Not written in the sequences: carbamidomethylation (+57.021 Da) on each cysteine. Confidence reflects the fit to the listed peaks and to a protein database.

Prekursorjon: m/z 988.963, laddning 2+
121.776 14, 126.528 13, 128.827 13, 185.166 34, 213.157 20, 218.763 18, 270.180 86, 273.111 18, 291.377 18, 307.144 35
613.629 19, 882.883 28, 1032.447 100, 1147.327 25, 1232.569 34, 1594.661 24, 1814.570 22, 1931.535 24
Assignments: {"y2 +CK": 307.144, "y8": 1032.447, "y10 +SI": 1232.569, "y13 +SCD": 1594.661, "y15++ +GL": 882.883, "b2 +VI": 213.157, "b3 +G": 270.180, "a2": 185.166}
Putative peptide: VIGLSCDSISSHVEWCK
Posterior probability: 90%
Modified residues: only the fixed ones; Chemical formula: C84H133N23O28S2; Intensity explained: 66%; Backbone bonds with an ion: 6 of 16; Protein: 1-Cys peroxiredoxin (LOC113495619, A0A7E5VPM0); Species: Trichoplusia ni

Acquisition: Organisms in this study: Spodoptera frugiperda and Trichoplusia ni. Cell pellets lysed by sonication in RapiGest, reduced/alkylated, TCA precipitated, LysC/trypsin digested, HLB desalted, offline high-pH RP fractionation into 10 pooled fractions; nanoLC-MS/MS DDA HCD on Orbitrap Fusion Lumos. Sample details: strain: High Five; material: cells; extract: tryptic peptides, high pH reversed-phase prefractionated; method: MaxQuant Andromeda peak list, HCD FTMS. The proteins underwent trypsin digestion. Fragment peaks have been charge-reduced to 1+ wherever their charge could be determined.